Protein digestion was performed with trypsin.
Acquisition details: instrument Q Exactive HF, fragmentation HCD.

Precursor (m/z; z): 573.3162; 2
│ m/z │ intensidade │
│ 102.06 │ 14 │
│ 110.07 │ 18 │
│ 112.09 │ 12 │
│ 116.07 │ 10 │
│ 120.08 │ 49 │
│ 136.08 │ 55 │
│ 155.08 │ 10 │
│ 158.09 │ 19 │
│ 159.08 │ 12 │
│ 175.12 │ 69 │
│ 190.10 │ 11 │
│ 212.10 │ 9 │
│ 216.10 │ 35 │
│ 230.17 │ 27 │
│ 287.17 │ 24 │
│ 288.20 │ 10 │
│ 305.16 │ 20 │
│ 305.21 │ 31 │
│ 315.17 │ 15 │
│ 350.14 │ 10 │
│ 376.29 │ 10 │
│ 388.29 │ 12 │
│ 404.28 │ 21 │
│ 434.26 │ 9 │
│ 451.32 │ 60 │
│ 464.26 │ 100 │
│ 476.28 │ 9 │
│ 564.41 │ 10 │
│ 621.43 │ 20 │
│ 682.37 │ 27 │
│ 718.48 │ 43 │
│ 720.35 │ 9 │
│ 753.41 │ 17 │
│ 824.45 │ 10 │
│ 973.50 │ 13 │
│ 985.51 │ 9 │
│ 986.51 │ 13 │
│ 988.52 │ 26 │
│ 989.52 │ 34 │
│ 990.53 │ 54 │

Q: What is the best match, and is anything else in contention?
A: [+304.2071]-VYDAAFR
Estimated probability: 99%

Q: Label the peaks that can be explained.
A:
mz,ion
175.12,y1
464.26,y4
404.28,b1
682.37,b3
753.41,b4
824.45,b5
158.09,y1-NH3
305.16,y2-NH3
376.29,a1
350.14,int YDA
112.09,immonium R-NH3
120.08,immonium F
136.08,immonium Y
305.21,cleaved tag

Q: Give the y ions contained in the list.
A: y1 and y4.

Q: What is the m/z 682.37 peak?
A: What appears at m/z 682.37 is b3, namely the first 3 residues (VYD), charge 1+.

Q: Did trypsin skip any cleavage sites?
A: None.

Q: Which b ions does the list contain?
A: b1, b3, b4 and b5.